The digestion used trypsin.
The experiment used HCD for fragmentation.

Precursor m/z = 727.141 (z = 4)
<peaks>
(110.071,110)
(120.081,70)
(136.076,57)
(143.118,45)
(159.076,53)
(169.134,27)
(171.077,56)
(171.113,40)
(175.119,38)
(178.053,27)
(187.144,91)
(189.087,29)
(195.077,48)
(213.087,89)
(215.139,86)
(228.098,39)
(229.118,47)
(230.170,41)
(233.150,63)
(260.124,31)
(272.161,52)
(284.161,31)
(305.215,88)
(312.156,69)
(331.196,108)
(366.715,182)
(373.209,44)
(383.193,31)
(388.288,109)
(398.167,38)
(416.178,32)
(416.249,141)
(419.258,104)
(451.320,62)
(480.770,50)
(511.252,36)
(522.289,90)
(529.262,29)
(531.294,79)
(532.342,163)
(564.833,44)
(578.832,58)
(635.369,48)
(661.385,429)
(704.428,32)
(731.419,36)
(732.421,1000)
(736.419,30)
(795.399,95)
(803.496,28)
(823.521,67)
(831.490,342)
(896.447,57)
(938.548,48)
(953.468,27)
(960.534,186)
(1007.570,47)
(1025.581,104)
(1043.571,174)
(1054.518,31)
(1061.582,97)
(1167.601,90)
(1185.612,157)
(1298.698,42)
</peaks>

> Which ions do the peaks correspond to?
- y2, 233.15
- y5, 823.52
- y6, 938.55
- y7, 1025.58
- y8, 1185.61
- y9, 1298.70
- b1, 419.26
- b2, 532.34
- b3, 661.39
- b4, 732.42
- b5, 831.49
- b6, 960.53
- b7, 1061.58
- y2-H2O, 215.14
- y3-H2O, 272.16
- y4-H2O, 373.21
- y7-H2O, 1007.57
- y8-H2O, 1167.60
- b7-H2O, 1043.57
- a4, 704.43
- a5, 803.50
- internal AV-CO, 143.12
- internal TG, 159.08
- internal ST-H2O, 171.08
- internal AV, 171.11
- internal ST, 189.09
- internal VE, 229.12
- internal TGT, 260.12
- internal SDK(tmtpro), 635.37
- internal SDK(tmtpro)T, 736.42
- internal C(cam)SDK(tmtpro), 795.40
- intact tag, 305.22

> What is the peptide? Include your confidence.
(tmtpro)-NLEAVETLGSTSTIC(cam)SDK(tmtpro)TGTL
Probability: 99%